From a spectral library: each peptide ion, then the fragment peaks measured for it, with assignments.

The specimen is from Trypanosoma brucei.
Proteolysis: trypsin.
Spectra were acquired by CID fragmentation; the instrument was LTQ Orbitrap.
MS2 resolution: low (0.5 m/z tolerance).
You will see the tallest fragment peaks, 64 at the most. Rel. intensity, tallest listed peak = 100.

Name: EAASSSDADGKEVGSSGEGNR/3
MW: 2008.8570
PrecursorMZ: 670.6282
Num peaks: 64
341.09 2
438.37 2
444.15 2
475.14 2
478.76 3
488.98 1
497.21 1
515.70 4
532.39 7 y5
544.34 2
547.88 3
551.36 2
565.36 2
585.27 1
588.34 2
589.26 2
600.48 3
601.65 2
614.95 4
615.79 5
624.42 8 b13²⁺
625.71 2
638.11 100
643.52 1
644.88 2
648.20 2
652.73 32 b14²⁺
653.46 11
657.71 33
658.72 18
659.50 5
661.48 2
678.18 2
687.21 3
699.65 1
706.38 4 y7
707.92 3
721.67 2
730.97 8
739.51 4 y15²⁺
745.78 3
751.61 1
755.11 3
762.38 4
763.51 11 y8
774.41 2
782.41 3
783.09 6 y16²⁺
790.12 1
816.14 1
817.42 2
823.97 2
826.76 9 y17²⁺
832.96 2
869.98 4 y18²⁺
870.80 4
900.11 1
905.44 7 y19²⁺
935.88 3
946.54 1
1121.64 2
1130.52 6
1168.61 4
1229.28 1
How sure: 0.99